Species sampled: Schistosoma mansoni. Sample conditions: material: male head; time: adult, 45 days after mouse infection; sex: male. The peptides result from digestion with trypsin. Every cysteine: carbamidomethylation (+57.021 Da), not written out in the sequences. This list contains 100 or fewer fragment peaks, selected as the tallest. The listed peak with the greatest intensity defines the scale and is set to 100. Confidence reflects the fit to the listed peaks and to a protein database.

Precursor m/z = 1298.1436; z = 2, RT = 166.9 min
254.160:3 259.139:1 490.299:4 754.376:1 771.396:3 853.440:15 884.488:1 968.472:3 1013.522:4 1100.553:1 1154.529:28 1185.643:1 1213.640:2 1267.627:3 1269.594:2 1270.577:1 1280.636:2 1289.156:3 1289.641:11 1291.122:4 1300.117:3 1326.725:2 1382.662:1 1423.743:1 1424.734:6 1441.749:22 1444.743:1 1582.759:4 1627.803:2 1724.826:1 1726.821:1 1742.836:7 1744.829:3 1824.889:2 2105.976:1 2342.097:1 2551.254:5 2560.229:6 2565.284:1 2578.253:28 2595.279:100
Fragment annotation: 254.160 is b_2, 259.139 is y_2-NH3, 490.299 is y_4, 754.376 is b_7-NH3, 771.396 is b_7, 853.440 is y_7, 884.488 is b_8, 968.472 is y_8, 1013.522 is b_9, 1100.553 is b_10, 1154.529 is y_10, 1185.643 is a_11, 1213.640 is b_11, 1289.641 is p-NH3(2+), 1326.725 is b_12, 1423.743 is b_13-H2O, 1424.734 is b_13-NH3, 1441.749 is b_13, 1582.759 is y_14, 1627.803 is b_15, 1724.826 is b_16-H2O, 1742.836 is b_16, 1824.889 is y_16, 2105.976 is b_19, 2342.097 is y_21, 2595.279 is p
Best candidate: RPSTTVEIESLIDGEDFSETLTR, near certain
Calculated mass: 2594.2712 Da
Precursor error: +0.6 ppm
Bond coverage: 11 of 22
From protein: Putative heat shock protein 70 (Hsp70) (G4V910)
Location: 298-320
Protein's organism: Schistosoma mansoni
Residues the ladder does not order: R1-P2, S3-E7, G14-E15, F17-E19, T20-R23